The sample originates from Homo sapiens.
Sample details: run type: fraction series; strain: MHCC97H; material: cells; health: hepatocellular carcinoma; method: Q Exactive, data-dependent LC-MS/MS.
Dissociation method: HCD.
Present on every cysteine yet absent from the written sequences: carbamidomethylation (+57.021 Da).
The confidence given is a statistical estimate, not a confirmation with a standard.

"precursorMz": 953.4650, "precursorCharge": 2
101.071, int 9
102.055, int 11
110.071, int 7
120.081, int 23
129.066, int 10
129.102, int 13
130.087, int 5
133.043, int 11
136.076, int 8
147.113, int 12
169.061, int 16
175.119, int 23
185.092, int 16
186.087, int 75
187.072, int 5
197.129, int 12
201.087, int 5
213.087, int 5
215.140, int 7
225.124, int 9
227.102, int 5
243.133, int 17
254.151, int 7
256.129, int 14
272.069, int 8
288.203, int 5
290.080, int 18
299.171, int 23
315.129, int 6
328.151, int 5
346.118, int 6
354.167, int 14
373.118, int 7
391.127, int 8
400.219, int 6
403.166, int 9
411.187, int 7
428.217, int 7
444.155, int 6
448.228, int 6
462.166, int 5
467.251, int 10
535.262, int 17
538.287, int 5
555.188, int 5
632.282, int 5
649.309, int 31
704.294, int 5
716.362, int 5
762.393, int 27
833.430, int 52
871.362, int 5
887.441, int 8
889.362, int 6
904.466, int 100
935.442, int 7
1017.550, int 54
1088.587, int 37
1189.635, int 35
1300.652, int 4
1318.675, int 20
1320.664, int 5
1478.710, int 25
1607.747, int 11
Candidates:
#1 GQLECETAIAALNSCLR: 99%
PTMs: only the fixed ones | Calculated monoisotopic mass: 1904.9084 Da | Error: +3.7 ppm | Explained intensity: 74% | Protein match: Talin-1 (TLN1, Q9Y490) | Species: Homo sapiens | Order taken from the database: G1-Q2, S14-C15
Fragment matches:
904.466  y8
186.087  b2
1017.550  y9
833.430  y7
1088.587  y10
1189.635  y11
649.309  y5
762.393  y6
1478.710  y13
299.171  b3
175.119  y1
1318.675  y12
290.080  int(EC)
243.133  int(LE)
535.262  y4
169.061  b2-NH3
102.055  E immonium
133.043  C(cam) immonium
1607.747  y14
225.124  int(LE-H2O)
403.166  int(LEC)
101.071  Q immonium
391.127  int(CET)
272.069  int(EC-H2O)
887.441  y8-NH3
373.118  int(CET-H2O)
411.187  b4-NH3
428.217  b4
215.140  int(LE-CO)
400.219  a4
288.203  y2
462.166  int(CETA)
871.362  b8-H2O
632.282  y5-NH3